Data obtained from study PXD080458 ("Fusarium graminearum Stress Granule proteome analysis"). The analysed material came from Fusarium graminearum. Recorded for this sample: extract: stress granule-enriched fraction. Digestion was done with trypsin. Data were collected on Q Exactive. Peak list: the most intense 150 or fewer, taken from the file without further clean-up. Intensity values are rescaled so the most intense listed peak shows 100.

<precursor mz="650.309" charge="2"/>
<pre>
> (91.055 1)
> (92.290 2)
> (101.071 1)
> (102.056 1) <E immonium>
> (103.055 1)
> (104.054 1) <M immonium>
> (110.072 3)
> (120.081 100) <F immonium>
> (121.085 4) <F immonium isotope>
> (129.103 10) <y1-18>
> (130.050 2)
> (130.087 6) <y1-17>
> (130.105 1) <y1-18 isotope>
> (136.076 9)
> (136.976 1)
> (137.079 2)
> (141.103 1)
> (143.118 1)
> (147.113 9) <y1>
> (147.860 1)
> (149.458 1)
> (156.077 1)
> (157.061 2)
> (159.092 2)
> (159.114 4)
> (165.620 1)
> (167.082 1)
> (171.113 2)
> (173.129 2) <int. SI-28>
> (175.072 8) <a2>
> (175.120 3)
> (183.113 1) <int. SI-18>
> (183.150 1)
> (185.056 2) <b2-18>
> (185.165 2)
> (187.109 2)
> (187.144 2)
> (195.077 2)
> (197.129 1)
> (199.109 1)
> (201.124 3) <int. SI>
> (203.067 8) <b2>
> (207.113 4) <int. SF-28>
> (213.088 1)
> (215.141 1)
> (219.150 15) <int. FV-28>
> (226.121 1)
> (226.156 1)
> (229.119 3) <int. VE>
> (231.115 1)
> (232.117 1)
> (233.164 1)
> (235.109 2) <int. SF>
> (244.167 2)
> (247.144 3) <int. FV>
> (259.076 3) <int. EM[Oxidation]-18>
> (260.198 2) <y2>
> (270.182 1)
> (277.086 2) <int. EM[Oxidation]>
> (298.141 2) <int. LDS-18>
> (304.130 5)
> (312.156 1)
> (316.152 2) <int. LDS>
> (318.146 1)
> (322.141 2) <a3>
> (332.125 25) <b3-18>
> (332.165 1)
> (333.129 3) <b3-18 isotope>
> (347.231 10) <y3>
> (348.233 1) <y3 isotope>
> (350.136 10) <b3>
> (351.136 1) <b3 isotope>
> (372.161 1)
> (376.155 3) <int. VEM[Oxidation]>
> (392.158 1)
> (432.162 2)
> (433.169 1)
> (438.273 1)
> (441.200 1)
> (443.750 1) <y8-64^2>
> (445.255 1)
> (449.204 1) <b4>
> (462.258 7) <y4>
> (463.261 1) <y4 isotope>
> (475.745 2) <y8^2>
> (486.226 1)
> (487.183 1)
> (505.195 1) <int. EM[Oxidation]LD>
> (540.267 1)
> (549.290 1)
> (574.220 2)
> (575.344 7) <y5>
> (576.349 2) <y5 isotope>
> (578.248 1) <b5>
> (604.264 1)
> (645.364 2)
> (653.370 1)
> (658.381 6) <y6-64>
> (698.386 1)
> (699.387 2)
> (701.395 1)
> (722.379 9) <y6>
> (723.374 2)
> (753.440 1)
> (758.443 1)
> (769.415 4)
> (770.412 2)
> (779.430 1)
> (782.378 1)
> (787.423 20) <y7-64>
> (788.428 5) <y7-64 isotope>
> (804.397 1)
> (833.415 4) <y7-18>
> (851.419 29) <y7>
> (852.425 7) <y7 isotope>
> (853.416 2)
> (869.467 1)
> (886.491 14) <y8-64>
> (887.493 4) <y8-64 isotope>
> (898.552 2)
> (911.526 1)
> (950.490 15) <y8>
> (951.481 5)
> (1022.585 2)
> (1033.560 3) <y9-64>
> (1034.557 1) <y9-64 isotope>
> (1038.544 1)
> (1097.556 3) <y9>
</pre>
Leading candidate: DSFVEM[Oxidation]LDSIK (prob. 99%)
Modifications: oxidation on M6; Elemental formula: C56H90N12O21S; Calculated mass: 1298.6064 Da; Intensity explained: 76%; Bond coverage: 9 of 10; Source protein: Phosphoserine phosphatase (FUG_LOCUS511569, A0A2H3FYT3); Species: Gibberella zeae; Measured neutral mass: 1298.603 Da; Residues whose order the peaks leave open: D1-S2